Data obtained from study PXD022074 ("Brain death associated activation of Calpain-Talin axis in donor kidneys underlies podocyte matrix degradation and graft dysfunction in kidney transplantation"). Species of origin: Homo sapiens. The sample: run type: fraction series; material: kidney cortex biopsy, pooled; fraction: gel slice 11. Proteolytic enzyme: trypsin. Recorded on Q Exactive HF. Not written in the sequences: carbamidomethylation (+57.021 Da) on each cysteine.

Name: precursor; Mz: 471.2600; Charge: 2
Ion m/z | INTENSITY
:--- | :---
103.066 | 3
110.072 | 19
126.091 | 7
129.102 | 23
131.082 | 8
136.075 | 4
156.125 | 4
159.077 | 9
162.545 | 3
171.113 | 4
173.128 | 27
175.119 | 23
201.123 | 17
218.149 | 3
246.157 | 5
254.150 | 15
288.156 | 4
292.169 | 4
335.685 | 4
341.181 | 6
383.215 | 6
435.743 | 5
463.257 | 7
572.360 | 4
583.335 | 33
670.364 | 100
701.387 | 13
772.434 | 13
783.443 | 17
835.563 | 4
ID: ASLSLSHAR (99%)
Modified residues: none; Chemical formula: C39H68N14O13; Monoisotopic mass: 940.5090 Da; Mass error: -3.8 ppm; Matched intensity: 77%; Backbone bonds with an ion: 7 of 8; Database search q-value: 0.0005; Organism: Homo sapiens
Labelled peaks:
110.072,imm(H)
131.082,a2+
159.077,b2+
173.128,int. SL-CO
175.119,y1+
201.123,int. SL
246.157,y2+
254.150,b3-H2O+
288.156,int. SLS
292.169,y5++
335.685,y6++
341.181,b4-H2O+
383.215,y3+
435.743,y8++
583.335,y5+
670.364,y6+
783.443,y7+